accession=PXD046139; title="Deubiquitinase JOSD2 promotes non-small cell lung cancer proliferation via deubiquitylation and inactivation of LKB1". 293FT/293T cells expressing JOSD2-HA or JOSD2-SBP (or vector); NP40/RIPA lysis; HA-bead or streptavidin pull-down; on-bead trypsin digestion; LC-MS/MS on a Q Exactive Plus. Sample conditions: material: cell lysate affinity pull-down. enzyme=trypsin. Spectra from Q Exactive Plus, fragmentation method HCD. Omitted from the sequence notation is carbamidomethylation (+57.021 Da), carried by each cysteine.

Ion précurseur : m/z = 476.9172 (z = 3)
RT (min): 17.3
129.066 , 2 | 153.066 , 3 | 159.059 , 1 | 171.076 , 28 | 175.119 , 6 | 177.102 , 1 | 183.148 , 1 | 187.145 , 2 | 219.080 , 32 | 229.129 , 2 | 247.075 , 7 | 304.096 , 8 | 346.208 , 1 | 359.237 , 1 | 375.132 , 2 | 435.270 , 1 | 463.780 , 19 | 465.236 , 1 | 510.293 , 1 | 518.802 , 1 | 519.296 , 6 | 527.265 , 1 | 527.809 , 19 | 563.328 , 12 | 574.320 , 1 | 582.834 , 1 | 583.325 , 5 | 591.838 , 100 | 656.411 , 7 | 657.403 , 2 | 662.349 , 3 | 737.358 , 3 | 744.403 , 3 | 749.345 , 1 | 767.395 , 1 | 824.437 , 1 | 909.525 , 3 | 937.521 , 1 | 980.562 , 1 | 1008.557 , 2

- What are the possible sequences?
  DMGAQGGRPSLIAR (confident, 99%)

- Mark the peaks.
  y1 = 175.119 | y3 = 359.237 | y6 = 656.411 | y8 2+ = 435.270 | y9 2+ = 463.780 | y10 2+ = 527.809 | y11 2+ = 563.328 | y12 2+ = 591.838 | b2 = 247.075 | b3 = 304.096 | b4 = 375.132 | y2-NH3 = 229.129 | y9-NH3 = 909.525 | y10-H2O 2+ = 518.802 | y10-NH3 2+ = 519.296 | y12-H2O 2+ = 582.834 | y12-NH3 2+ = 583.325 | a2 = 219.080 | internal GA = 129.066

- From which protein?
  Chromobox protein homolog 8 (CBX8, Q9HC52), residues 323 to 336.

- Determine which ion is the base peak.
  m/z: 591.838 | Ion: y12 2+ | Description: the last 12 residues (GAQGGRPSLIAR), charge 2+